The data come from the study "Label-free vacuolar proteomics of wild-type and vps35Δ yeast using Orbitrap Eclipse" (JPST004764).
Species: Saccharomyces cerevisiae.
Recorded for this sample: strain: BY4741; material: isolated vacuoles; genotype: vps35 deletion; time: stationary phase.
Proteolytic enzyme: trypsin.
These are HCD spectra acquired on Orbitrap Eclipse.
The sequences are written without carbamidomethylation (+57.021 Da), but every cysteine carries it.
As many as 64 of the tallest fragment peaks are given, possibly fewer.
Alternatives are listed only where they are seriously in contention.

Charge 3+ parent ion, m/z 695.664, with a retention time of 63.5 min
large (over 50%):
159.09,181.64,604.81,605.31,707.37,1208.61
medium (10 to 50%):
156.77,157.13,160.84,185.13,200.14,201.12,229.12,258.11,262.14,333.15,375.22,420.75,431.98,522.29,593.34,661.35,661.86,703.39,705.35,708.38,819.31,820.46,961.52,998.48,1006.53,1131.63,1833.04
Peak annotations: 262.14: y2 +DK; 375.22: y3 +L; 522.29: y4 +F; 593.34: y5 +A; 707.37: y6 +N; 820.46: y7 +L; 1006.53: y8 +W; 229.12: b2 +VE; 819.31: b7-H2O; 201.12: a2; 333.15: NAF internal; 159.09: W immonium
Top hit: VENDYESLEWLNAFLDK
Match confidence: confident
Calculated monoisotopic mass: 2083.9739 Da
Backbone bonds with an ion: 8 of 16
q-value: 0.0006
Taxon: Saccharomyces cerevisiae
Order not shown by the fragments: V1-E2, N3-E9, D16-K17